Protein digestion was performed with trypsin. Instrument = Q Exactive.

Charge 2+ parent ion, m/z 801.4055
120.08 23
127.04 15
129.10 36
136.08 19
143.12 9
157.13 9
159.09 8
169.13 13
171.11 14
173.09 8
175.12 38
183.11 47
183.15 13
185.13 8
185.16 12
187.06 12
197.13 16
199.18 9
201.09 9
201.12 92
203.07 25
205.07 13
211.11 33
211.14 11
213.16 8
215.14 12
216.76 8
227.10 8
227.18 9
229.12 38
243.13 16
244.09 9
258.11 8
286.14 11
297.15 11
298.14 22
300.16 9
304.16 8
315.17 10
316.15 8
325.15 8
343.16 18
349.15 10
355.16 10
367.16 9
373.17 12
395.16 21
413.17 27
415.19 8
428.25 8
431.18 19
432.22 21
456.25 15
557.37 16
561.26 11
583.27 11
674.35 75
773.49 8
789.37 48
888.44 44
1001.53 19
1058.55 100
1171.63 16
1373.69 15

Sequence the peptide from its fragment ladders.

The precursor m/z of 801.4055 at charge 2+ translates to a neutral mass of 1600.796 Da.

We read the y series from the C-terminus, starting from water plus a proton (19.018):
y1 175.12: +156.10 = R
y2 304.16: +129.04 = E
y3 432.22: +128.06 = Q
y4 561.26: +129.04 = E
y5 674.35: +113.09 = L/I
y6 789.37: +115.02 = D
y7 888.44: +99.07 = V
y8 1001.53: +113.09 = L/I
y9 1058.55: +57.02 = G
y10 1171.63: +113.08 = L/I
y12 1373.69: +202.06 = possibly A + M, or C + V, or D + S
What remains between the final y ion and the whole peptide (MH+)? 228.11 = possibly D + L/I, or E + V

b ladder, starting at 1.007 for a proton, read from the N-terminus:
b2 229.12: +228.11 = possibly D + L/I, or E + V, or M + P
b3 316.15: +87.03 = S
b4 431.18: +115.03 = D

Sequence with mass gaps: [228.11 Da]SDLGLVDLEQER. Any L could be I.

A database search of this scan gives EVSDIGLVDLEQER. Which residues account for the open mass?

228.11 = EV (calculated 228.111)
Peptide mass: 1600.794 Da (calculated).

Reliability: 99%
Identified fragments: 143.12 = internal IG-CO | 171.11 = internal IG | 175.12 = y(1) | 185.16 = internal LV-CO | 201.12 = a(2) | 203.07 = internal SD | 211.11 = b(2)-H2O | 213.16 = internal LV | 215.14 = internal LE-CO | 229.12 = b(2) | 243.13 = internal LE | 258.11 = internal EQ | 286.14 = internal DIG | 298.14 = b(3)-H2O | 304.16 = y(2) | 316.15 = b(3) | 373.17 = internal SDIG | 413.17 = b(4)-H2O | 431.18 = b(4) | 432.22 = y(3) | 561.26 = y(4) | 583.27 = b(6)-H2O | 674.35 = y(5) | 789.37 = y(6) | 888.44 = y(7) | 1001.53 = y(8) | 1058.55 = y(9) | 1171.63 = y(10) | 1373.69 = y(12)